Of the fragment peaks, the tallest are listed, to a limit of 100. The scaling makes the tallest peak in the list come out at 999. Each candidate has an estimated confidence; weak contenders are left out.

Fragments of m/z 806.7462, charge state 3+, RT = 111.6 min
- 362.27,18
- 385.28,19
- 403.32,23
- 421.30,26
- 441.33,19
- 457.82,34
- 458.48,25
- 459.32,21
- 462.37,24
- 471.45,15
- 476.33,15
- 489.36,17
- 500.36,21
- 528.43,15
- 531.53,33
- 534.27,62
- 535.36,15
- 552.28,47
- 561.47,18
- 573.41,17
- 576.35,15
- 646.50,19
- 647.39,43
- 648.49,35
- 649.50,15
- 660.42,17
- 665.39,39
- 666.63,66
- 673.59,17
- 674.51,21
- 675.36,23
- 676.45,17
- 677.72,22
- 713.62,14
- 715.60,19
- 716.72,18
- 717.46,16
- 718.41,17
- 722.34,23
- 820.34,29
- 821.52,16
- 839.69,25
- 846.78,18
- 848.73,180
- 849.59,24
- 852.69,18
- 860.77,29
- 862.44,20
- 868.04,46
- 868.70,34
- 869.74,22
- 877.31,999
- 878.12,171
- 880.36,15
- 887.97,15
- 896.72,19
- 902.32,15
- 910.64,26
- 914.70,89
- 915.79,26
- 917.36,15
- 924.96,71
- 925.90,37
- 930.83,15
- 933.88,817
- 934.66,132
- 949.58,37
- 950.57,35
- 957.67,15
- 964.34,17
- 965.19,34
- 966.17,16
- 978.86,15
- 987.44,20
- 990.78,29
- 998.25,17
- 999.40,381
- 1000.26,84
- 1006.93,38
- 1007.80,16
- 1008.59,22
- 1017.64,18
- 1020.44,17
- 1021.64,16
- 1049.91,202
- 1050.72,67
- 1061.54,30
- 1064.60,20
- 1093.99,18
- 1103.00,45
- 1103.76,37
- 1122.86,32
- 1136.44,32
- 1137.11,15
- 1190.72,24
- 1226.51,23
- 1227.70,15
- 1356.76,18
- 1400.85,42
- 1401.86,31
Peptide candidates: {"GDFTMIGGTHPIEFPAK[Carboxymethyl]VTVDK": "35%", "another sequence or form": "65%"}
Measured neutral mass: 2417.217 Da
Ion assignments: y16^2+ = 877.31, y17^2+ = 933.88, y18^2+ or b10-18 = 999.40, y19^2+ = 1049.91, y15^2+ = 848.73, b5-18 = 534.27, b5 = 552.28, b6 = 665.39, b4 = 421.30, y4 = 462.37, b7 = 722.34, b9-18 = 862.44, b5-18 iso1 = 535.36

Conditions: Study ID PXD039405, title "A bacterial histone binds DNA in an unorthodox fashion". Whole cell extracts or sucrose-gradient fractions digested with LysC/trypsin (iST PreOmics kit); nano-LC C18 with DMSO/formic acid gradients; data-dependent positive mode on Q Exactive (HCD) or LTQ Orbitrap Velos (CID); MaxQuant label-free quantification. Sample conditions: organism: Bdellovibrio bacteriovorus; material: cells; extract: sucrose gradient top fraction (soluble cytosolic proteins); method: LTQ Orbitrap Velos, CID, 120 min stepped gradient. Proteolytic enzyme: trypsin. Spectra were acquired by CID fragmentation. Expect fragment mass errors of up to 0.5 m/z.